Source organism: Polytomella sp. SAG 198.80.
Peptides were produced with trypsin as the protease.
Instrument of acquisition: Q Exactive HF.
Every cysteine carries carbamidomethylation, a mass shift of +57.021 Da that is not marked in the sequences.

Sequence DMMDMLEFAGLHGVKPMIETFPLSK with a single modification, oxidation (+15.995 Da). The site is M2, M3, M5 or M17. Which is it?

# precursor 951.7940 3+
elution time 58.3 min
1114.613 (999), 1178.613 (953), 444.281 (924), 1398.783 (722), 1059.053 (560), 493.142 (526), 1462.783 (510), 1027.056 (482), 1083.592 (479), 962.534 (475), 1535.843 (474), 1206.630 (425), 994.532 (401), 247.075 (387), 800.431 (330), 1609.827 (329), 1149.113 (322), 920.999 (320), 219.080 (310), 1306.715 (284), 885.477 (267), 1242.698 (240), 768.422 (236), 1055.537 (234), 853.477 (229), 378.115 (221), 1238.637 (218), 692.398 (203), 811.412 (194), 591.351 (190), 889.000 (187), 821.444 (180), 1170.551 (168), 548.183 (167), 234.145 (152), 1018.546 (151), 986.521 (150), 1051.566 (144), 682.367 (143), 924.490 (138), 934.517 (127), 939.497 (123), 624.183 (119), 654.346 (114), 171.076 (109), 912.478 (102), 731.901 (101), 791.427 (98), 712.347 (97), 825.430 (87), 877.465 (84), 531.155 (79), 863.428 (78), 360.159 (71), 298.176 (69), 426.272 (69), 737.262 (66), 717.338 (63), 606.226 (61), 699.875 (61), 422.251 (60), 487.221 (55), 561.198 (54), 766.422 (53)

For y19^2+ at 1059.053, y10 at 1178.613 and y13 at 1462.783, M17 gives a match and placement on M5 gives none. Evidence: b4 at 493.142, y19^2+ at 1059.053 and y10 at 1178.613. Fits M17. Does not fit M3. M17 fits b4 at 493.142, y19^2+ at 1059.053 and y10 at 1178.613; the alternative, M2, fails to. The modification is on M17: DMMDMLEFAGLHGVKPM[+15.9949]IETFPLSK.

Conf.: high
Fragment annotation: y2 at 234.145 | y4 at 444.281 | y5 at 591.351 | y6 at 692.398 | y7 at 821.444 | y8 at 934.517 | y10 at 1178.613 | y11 at 1306.715 | y13 at 1462.783 | y13^2+ at 731.901 | y14^2+ at 800.431 | y16^2+ at 885.477 | y17^2+ at 920.999 | y18^2+ at 994.532 | y19^2+ at 1059.053 | y22^2+ at 1238.637 | b2 at 247.075 | b3 at 378.115 | b4 at 493.142 | b5 at 624.183 | b6 at 737.262 | y4-H2O at 426.272 | y10-CH4SO at 1114.613 | y14-H2O^2+ at 791.427 | y17-CH4SO^2+ at 889.000 | y18-CH4SO^2+ at 962.534 | y19-CH4SO^2+ at 1027.056 | y22-CH4SO^2+ at 1206.630 | a2 at 219.080 | internal PLS at 298.176 | internal DML at 360.159 | internal HGVK at 422.251 | internal PM[+15.9949]IE at 487.221